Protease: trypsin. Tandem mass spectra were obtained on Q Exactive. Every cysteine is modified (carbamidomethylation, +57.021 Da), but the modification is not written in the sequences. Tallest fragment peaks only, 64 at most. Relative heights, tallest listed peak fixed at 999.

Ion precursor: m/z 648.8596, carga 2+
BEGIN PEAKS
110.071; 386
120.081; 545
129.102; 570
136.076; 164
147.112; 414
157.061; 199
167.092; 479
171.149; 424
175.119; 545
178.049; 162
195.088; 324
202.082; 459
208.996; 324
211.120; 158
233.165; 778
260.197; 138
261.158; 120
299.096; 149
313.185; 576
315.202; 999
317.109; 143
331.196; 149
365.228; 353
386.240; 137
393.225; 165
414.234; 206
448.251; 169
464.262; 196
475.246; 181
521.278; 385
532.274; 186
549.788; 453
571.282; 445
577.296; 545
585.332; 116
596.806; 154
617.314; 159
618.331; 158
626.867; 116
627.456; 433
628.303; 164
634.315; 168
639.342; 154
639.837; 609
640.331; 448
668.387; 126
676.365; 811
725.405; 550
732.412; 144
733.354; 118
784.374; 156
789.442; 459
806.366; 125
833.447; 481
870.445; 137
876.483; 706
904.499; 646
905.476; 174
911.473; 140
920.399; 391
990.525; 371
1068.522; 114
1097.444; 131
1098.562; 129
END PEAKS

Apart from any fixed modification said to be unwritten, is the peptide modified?
No reportable modification.

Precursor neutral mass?
1295.705 Da [(m/z − 1.00728) × 2].

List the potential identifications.
VVGHATFAQAPAK
Estimated probability: 99%

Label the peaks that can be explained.
315.20 is y3, 904.50 is y9, 129.10 is y1-H2O, 120.08 is imm F, 833.45 is y8, 549.79 is y11^2, 171.15 is a2, 147.11 is y1, 110.07 is imm H, 521.28 is y10^2, 365.23 is a4, 464.26 is b5, 393.23 is b4, 732.41 is y7, 911.47 is b9, 386.24 is y4, 1098.56 is y11, 585.33 is y6

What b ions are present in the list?
b4, b5 and b9.

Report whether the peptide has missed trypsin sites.
No.

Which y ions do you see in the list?
y1, y3, y4, y6, y7, y8, y9, y10 and y11.